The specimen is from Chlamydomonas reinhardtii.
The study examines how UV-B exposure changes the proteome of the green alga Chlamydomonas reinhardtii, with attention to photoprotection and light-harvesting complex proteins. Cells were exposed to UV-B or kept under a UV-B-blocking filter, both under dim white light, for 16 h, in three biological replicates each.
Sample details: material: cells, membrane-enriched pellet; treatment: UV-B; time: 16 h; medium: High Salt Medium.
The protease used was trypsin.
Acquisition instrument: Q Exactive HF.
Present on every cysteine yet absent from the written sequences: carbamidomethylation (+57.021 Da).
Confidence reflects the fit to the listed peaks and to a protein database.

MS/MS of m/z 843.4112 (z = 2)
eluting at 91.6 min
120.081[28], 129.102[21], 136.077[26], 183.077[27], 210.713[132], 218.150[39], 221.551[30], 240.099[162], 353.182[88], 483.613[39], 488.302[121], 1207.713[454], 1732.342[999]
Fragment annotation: 183.077 b2+; 240.099 b3+; 353.182 b4+; 129.102 y1-H2O+; 120.081 imm(F); 136.077 imm(Y)
Rank 1: [+27.9949]-GPGLFSGYFGNEALTK [40%]